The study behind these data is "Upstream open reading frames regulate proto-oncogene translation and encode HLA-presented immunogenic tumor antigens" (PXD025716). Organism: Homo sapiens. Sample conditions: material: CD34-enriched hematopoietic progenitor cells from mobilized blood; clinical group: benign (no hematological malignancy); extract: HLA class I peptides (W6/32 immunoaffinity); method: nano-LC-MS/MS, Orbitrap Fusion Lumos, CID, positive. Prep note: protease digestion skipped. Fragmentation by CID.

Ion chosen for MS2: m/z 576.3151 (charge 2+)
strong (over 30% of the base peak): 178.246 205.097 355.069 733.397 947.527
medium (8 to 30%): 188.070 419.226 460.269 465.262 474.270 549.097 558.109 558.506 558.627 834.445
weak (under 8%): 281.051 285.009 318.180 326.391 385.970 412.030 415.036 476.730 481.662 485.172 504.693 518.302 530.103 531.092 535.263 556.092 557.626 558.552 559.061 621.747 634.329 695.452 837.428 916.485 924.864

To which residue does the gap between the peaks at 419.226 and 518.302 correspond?
The peaks are 99.076 apart, matching valine (V) with residue mass 99.068.

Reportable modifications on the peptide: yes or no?
No.

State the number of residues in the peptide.
A total of 9 residues.

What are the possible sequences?
YTNRVVTLW, probability 0.99

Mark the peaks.
947.527 → b8
733.397 → b6
205.097 → y1
834.445 → b7
474.270 → b8 2+
465.262 → b8-H2O 2+
419.226 → y3
518.302 → y4
318.180 → y2
634.329 → b5
535.263 → b4

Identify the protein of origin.
Cyclin-dependent kinase 9 (CDK9, P50750), residues 185 to 193.

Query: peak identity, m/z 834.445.
The ion observed at m/z 834.445 is b7. It represents the first 7 residues (YTNRVVT), charge 1+.

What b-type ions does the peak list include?
b4, b5, b6, b7 and b8.